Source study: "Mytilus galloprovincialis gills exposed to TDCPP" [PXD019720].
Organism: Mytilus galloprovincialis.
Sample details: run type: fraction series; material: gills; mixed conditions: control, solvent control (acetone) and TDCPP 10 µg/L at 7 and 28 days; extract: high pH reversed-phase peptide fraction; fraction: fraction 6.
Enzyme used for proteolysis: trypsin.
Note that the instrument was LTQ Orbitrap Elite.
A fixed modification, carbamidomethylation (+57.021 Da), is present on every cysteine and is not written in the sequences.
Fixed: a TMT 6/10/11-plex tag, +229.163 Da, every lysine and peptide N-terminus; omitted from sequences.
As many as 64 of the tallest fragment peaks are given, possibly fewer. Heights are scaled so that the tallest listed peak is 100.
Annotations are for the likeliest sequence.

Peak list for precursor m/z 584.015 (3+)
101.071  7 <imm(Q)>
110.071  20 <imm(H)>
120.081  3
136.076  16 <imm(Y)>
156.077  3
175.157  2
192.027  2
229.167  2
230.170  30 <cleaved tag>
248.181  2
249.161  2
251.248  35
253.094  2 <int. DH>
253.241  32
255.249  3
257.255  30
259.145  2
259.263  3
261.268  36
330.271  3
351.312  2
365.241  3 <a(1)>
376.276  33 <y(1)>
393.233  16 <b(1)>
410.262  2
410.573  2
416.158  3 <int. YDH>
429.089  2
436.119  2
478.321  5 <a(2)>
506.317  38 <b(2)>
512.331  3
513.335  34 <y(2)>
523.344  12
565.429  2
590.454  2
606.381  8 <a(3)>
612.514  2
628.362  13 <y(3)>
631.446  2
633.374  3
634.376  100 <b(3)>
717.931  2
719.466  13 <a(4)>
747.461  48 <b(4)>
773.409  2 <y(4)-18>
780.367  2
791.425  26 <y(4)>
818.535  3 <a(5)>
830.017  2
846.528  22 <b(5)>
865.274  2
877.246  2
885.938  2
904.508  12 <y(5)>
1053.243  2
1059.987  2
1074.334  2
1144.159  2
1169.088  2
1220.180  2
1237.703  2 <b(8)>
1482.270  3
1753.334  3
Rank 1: YIQIVIYDHK (confidence 99%)
Formula: C78[13C]8H134N16[15N]2O20
Theoretical neutral mass: 1749.0231 Da
Intensity explained: 67%
Backbone bonds with an ion: 9 of 9
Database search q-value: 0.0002
Protein match: Cilia- and flagella-associated protein 299 (MGAL_10B025082, A0A8B6FJS1)
Location: 219-228
Organism: Mytilus galloprovincialis
Measured neutral mass: 1749.023 Da